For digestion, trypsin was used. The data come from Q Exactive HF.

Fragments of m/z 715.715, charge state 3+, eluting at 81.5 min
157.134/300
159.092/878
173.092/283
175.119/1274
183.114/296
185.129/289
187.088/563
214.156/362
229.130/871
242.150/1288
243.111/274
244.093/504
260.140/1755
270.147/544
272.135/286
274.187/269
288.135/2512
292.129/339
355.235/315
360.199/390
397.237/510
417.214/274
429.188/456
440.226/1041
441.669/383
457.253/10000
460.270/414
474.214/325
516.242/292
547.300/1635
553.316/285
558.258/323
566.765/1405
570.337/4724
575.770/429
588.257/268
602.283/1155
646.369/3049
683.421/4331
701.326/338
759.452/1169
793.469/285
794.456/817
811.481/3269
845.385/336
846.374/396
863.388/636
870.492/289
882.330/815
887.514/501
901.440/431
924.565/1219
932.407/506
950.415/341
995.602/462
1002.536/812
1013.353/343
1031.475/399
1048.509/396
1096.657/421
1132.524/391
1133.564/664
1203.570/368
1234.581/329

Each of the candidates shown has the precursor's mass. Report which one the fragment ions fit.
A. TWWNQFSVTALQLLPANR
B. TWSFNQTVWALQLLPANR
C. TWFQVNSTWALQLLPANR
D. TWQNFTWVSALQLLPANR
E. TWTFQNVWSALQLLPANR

A, peptide TWWNQFSVTALQLLPANR. b and y ions that find a matching peak: 15 for A, 10 for B, 11 for C, 10 for D and 10 for E.

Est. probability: 0.99
Fragment matches: 457.253 (y4); 570.337 (y5); 683.421 (y6); 811.481 (y7); 288.135 (b2); 260.140 (a2); 242.150 (int(LQ)); 175.119 (y1); 924.565 (y8); 440.226 (y4-NH3); 159.092 (imm(W)); 229.130 (y4 2+); 794.456 (y7-NH3); 863.388 (b6); 932.407 (b7-H2O); 995.602 (y9); 429.188 (int(WNQ)); 1096.657 (y10); 1031.475 (b8-H2O); 1132.524 (b9-H2O); 360.199 (y3); 1203.570 (b10-H2O); 214.156 (int(LQ-CO)); 950.415 (b7); 474.214 (b3); 355.235 (int(LQL)); 157.134 (int(AL-CO)); 185.129 (int(AL)); 272.135 (y2-NH3); 173.092 (int(TA)); 243.111 (int(NQ)); 588.257 (b4)
Apparently also in the isolation window: YQNEAM[Oxidation]EMMDQIVSWVR (3+), giving 274.187 (y2); 292.129 (b2); 460.270 (y3); 547.300 (y4); 646.369 (y5); 759.452 (y6); 882.330 (b7); 887.514 (y7); 1002.536 (y8)